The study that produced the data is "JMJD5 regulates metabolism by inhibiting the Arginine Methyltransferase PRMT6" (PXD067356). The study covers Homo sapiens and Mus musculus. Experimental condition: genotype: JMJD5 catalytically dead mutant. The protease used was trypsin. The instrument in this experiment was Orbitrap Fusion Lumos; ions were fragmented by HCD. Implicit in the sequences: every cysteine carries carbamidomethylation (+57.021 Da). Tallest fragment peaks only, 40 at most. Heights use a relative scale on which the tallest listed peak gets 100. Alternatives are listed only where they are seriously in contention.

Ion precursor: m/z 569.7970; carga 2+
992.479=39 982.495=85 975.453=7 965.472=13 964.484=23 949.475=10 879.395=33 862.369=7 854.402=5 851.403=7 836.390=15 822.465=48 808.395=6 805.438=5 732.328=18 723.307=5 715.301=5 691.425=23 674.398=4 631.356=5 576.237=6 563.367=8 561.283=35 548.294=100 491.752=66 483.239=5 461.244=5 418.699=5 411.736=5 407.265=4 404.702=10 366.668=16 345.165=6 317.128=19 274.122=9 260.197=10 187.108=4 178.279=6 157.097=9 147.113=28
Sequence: [+43.0058]-ICMQRFIK, probability 90%
Molecular formula: C49H83N15O12S2 | Error: +0.7 ppm | Share of listed intensity explained: 73% | Bonds covered: 7 of 7 | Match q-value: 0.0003 | Measured neutral mass: 1137.579 Da
Explained peaks:
147.113	y1
260.197	y2
407.265	y3
563.367	y4
691.425	y5
822.465	y6
411.736	y6++
982.495	y7
491.752	y7++
157.097	b1
317.128	b2
732.328	b5
366.668	b5++
879.395	b6
992.479	b7
674.398	y5-NH3
805.438	y6-NH3
965.472	y7-NH3
483.239	y7-NH3++
715.301	b5-NH3
862.369	b6-NH3
975.453	b7-NH3
851.403	a6
964.484	a7
561.283	parent-NH3++
576.237	internal-CMQR